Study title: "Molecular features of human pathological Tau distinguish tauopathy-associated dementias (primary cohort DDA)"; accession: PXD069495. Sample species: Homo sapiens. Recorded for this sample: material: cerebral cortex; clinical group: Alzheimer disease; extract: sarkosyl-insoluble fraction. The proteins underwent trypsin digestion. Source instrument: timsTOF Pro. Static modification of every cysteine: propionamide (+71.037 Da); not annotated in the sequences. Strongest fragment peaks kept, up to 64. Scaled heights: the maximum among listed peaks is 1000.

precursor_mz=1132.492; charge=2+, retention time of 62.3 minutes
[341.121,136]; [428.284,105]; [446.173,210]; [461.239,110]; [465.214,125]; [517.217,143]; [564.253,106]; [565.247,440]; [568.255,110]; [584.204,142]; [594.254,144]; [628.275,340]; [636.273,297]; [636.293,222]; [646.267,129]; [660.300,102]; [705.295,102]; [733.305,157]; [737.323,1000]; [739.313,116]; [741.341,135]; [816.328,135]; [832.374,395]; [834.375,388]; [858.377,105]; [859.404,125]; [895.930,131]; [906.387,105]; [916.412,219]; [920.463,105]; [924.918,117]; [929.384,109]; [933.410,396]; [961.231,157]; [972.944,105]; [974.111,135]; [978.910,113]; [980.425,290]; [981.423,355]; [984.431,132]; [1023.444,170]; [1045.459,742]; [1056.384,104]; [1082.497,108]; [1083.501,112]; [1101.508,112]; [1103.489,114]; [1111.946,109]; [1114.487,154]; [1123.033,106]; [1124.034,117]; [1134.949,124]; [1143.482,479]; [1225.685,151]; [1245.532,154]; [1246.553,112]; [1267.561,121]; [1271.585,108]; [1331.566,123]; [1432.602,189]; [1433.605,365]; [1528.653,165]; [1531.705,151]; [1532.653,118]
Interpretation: SSPCCIVTSTYGWTANM(+15.99)ER (99%)
Modified residues: oxidation on M17
Elemental formula: C94H146N26O33S3
Monoisotopic mass: 2262.9708 Da
Matched intensity: 46%
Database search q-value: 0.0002
Protein: Heat shock protein HSP 90-beta (HSP90AB1, P08238)
Position in protein: 586-604
Precursor neutral mass: 2262.969 Da
Peptide ends: one end was not made by the enzyme
Residues the ladder does not order: P3-C4, C5-I6, S9-T10, G12-W13, N16-R19
Assigned peaks:
| m/z | ion |
|---|---|
| 446.173 | b4 |
| 565.247 | y4 |
| 636.273 | y5 |
| 733.305 | b6 |
| 737.323 | y6 |
| 832.374 | b7 |
| 859.404 | y7-CH4SO |
| 906.387 | y7-NH3 |
| 933.410 | b8 |
| 980.425 | y8 |
| 981.423 | y8 isotope |
| 1045.459 | y17 2+ |
| 1103.489 | b10-H2O |
| 1143.482 | y9 |
| 1267.561 | y11-CH4SO |
| 1331.566 | y11 |
| 1432.602 | y12 |
| 1531.705 | y13 |